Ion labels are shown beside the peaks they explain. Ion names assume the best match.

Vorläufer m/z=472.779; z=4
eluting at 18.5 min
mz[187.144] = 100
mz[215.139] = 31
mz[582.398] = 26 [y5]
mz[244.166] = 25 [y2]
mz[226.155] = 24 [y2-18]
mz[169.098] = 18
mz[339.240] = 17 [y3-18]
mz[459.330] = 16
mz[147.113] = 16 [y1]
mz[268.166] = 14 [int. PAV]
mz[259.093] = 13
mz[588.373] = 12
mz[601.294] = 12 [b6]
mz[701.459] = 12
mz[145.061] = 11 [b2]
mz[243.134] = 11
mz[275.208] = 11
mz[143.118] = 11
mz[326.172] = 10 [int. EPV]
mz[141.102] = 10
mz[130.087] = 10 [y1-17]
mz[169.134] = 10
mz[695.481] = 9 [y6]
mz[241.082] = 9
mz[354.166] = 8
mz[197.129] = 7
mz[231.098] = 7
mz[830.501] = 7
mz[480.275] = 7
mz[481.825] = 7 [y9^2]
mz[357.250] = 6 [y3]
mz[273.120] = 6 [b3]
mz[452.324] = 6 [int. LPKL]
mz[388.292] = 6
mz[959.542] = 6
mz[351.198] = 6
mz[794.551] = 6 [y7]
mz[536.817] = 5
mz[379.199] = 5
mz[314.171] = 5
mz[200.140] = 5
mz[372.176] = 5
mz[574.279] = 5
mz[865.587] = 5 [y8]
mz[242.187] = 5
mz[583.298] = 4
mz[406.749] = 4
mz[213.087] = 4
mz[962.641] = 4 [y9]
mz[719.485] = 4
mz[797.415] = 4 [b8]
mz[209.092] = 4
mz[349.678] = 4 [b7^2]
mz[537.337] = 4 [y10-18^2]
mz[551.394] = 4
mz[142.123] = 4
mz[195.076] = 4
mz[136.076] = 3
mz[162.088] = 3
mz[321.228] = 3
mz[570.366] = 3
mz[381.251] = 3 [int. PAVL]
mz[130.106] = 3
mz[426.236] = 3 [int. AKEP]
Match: SGQAKEPVEPAVLPKLPK
Posterior probability: 99%
Runners-up: none found
PTMs: none
Molecular formula: C86H146N22O25
Monoisotopic mass: 1887.0829 Da
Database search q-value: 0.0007
From protein: ATP citrate lyase, alpha subunit (aclA, A0A0K2G940)
Organism: Nitrospira moscoviensis
Observed mass: 1887.087 Da
Residues whose order the peaks leave open: S1-G2, A4-E6, P14-K15

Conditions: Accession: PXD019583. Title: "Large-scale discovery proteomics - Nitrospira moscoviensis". Derived from Nitrospira moscoviensis. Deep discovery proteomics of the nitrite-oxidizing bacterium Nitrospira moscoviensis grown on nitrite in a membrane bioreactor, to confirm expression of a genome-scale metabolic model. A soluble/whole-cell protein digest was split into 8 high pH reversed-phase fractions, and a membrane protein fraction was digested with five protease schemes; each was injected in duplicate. Sample conditions: strain: M-1; genome: NZ_CP011801.1; material: cells; medium: NOB mineral salts medium with nitrite; setting: membrane bioreactor, steady state; extract: membrane protein fraction (DDM solubilised). Proteolysis: trypsin. The spectra were recorded on Q Exactive.